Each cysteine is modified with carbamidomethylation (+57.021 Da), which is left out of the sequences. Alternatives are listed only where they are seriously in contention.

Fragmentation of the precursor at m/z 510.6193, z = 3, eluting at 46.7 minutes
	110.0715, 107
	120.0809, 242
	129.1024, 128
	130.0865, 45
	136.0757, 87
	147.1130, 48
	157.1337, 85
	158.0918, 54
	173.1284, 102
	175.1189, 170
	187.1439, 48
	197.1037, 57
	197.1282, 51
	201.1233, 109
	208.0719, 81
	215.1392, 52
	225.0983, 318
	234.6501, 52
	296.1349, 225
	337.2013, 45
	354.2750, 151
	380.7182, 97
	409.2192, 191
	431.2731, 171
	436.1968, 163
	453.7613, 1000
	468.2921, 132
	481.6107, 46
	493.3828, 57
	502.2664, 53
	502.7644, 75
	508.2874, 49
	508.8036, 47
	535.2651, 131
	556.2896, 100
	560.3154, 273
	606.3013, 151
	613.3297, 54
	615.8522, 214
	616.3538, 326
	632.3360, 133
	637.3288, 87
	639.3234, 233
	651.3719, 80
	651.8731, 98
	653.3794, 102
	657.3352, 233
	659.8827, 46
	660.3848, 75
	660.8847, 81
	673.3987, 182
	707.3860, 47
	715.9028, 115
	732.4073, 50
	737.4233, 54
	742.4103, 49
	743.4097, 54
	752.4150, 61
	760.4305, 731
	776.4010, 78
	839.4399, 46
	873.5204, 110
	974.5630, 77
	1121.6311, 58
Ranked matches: {"SHAIFTISIEQRK": "50%", "SHAIFTISLEQRK": "50%"}
Ion assignments (top candidate): 110.0715 imm H; 120.0809 imm F; 129.1024 y1-H2O; 130.0865 y1-NH3; 147.1130 y1; 173.1284 int(IS-CO); 187.1439 int(TI-CO); 197.1037 a2; 197.1282 int(TI-H2O); 201.1233 int(IS); 215.1392 int(TI); 225.0983 b2; 296.1349 b3; 337.2013 y5²⁺; 380.7182 y6²⁺; 409.2192 b4; 431.2731 y3; 481.6107 y12³⁺; 556.2896 b5; 560.3154 y4; 639.3234 b6-H2O; 653.3794 y11²⁺; 657.3352 b6; 673.3987 y5; 743.4097 y6-NH3; 752.4150 b7-H2O; 760.4305 y6; 839.4399 b8-H2O; 873.5204 y7; 974.5630 y8; 1121.6311 y9

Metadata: Taxonomy: Homo sapiens. The protein sample was treated with trypsin for digestion. Fragmentation method: HCD.